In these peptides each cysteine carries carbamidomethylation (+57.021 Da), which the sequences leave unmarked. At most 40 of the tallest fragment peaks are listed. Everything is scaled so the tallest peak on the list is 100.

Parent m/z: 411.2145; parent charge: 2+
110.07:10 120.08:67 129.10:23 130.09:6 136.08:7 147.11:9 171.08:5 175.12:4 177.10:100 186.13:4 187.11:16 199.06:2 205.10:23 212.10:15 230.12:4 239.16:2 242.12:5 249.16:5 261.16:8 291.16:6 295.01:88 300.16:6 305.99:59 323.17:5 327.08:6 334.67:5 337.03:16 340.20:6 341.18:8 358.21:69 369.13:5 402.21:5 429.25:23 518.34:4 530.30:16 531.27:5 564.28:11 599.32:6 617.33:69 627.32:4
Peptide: GFSTAPNK [near certain, 99%]
Molecular formula: C36H56N10O12
Error: +7.9 ppm
Matched intensity: 62%
Order taken from the database: G1-F2
Annotated peaks:
147.11: y1 +K
261.16: y2 +N
358.21: y3 +P
429.25: y4 +A
530.30: y5 +T
617.33: y6 +S
205.10: b2 +GF
129.10: y1-H2O
130.09: y1-NH3
340.20: y3-H2O
341.18: y3-NH3
599.32: y6-H2O
300.16: y6-H2O 2+
177.10: a2
402.21: p-H2O 2+
212.10: int(PN)
120.08: immonium F

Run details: Organism of origin: Homo sapiens. Fragmentation: HCD.